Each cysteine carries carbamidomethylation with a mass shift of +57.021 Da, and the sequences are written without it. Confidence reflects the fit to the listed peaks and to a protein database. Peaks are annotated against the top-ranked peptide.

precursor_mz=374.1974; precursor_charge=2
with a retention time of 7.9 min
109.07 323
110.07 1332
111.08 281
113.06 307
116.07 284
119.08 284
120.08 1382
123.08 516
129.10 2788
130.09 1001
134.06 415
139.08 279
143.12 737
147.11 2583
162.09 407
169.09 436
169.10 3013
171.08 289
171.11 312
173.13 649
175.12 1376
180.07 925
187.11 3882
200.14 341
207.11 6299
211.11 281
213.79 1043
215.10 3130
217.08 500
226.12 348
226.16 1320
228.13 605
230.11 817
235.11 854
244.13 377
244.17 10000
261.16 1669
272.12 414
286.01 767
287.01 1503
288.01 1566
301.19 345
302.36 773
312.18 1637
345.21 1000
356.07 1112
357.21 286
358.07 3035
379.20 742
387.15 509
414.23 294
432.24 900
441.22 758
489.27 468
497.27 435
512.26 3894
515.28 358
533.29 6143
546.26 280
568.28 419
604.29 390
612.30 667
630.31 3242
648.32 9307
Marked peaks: y1 at 147.11, y2 at 244.17, y3 at 345.21, y4 at 432.24, y5 at 533.29, y6 at 648.32, b2 at 215.10, y1-H2O at 129.10, y1-NH3 at 130.09, y2-H2O at 226.16, y4-H2O at 414.23, y5-H2O at 515.28, y6-H2O at 630.31, a2 at 187.11, int. DT at 217.08
Peptide call: VDTSTPK 99%
Modifications: none
Formula: C31H54N8O13
Calculated mass: 746.3810 Da
Precursor mass error: -1.1 ppm
Explained intensity: 50%
Backbone bonds with an ion: 6 of 6
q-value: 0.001
Precursor neutral mass: 746.380 Da

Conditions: The sample material stems from Legionella pneumophila. The digesting enzyme was trypsin. Which instrument and fragmentation? Q Exactive and HCD.